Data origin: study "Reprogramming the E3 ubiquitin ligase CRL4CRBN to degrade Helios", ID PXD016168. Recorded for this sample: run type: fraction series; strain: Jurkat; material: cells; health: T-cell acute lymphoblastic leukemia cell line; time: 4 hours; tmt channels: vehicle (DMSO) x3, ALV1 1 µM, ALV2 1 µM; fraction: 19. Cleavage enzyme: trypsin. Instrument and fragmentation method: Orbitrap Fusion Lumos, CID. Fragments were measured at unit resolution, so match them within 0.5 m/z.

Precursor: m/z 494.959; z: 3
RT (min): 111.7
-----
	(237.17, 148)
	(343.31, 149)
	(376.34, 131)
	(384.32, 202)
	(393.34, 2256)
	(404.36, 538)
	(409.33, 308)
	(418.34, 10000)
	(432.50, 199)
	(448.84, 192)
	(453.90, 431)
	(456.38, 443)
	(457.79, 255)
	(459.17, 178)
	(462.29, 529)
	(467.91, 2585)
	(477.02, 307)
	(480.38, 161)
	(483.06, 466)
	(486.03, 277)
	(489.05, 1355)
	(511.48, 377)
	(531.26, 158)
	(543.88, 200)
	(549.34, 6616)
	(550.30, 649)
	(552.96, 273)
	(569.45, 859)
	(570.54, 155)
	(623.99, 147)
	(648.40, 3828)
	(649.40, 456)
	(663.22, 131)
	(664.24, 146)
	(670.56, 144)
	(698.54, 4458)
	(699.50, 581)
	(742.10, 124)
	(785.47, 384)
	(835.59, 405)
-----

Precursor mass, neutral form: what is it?
By the relation M = (m/z − 1.00728) × 3, M is 1481.855 Da.

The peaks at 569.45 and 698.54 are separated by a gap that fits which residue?
Observed difference: 129.09. Matching residue: glutamate (E). Residue mass: 129.04.

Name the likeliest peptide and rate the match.
(+229.16)-IILEHVSTWR
Assignment confidence: secure, 99%

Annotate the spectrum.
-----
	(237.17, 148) ?
	(343.31, 149) ?
	(376.34, 131) ?
	(384.32, 202) y6-H2O^2
	(393.34, 2256) y6^2
	(404.36, 538) ?
	(409.33, 308) b5-H2O^2
	(418.34, 10000) b5^2
	(432.50, 199) ?
	(448.84, 192) ?
	(453.90, 431) ?
	(456.38, 443) b2
	(457.79, 255) y7^2
	(459.17, 178) ?
	(462.29, 529) y3
	(467.91, 2585) b6^2
	(477.02, 307) ?
	(480.38, 161) ?
	(483.06, 466) ?
	(486.03, 277) ?
	(489.05, 1355) parent-H2O^3
	(511.48, 377) b7^2
	(531.26, 158) ?
	(543.88, 200) ?
	(549.34, 6616) y4
	(550.30, 649) y4+i
	(552.96, 273) b8-H2O^2
	(569.45, 859) b3
	(570.54, 155) b3+i
	(623.99, 147) ?
	(648.40, 3828) y5
	(649.40, 456) y5+i
	(663.22, 131) ?
	(664.24, 146) ?
	(670.56, 144) ?
	(698.54, 4458) b4
	(699.50, 581) b4+i
	(742.10, 124) ?
	(785.47, 384) y6
	(835.59, 405) b5
-----

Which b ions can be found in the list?
b2, b3, b4, b5, b6 and b7.

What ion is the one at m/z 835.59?
m/z 835.59 is due to b5, that is, the first 5 residues (IILEH), charge 1+.

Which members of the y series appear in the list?
y3, y4, y5, y6 and y7.